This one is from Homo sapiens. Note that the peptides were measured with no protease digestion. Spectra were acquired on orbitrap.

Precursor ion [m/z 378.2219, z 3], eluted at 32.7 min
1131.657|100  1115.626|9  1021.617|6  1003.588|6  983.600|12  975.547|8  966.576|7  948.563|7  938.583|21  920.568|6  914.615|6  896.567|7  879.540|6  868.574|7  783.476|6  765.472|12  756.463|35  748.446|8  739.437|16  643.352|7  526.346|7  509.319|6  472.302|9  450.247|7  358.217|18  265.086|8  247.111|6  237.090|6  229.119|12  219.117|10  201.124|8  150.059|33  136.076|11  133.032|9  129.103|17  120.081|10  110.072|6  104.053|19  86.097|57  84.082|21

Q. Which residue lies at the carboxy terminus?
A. Methionine (M)

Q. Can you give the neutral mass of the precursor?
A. 1131.644 Da, calculated as (m/z − 1.00728) × 3.

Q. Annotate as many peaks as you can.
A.
- 150.06: y1+ +M
- 237.09: y2+ +S
- 526.35: b4+
- 783.48: b6+ +KE
- 896.57: b7+ +L
- 983.60: b8+ +S
- 509.32: b4-NH3+
- 765.47: b6-H2O+
- 879.54: b7-NH3+
- 966.58: b8-NH3+
- 868.57: a7+
- 84.08: imm(K-NH3)
- 86.10: imm(L/I)
- 104.05: imm(M)

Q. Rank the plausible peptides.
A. KRLQKELSM
Reliability: 0.99
Competing matches: n/a

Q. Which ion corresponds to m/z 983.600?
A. Ion b8+ is the peak at m/z 983.600: the first 8 residues (KRLQKELS), charge 1+.

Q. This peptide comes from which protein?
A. Uveal autoantigen with coiled-coil domains and ankyrin repeats (UACA, Q9BZF9), residues 589 to 597.

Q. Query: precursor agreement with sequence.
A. +0.4 ppm, based on a calculated m/z of 378.2217.

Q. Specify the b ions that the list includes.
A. b4, b6, b7 and b8.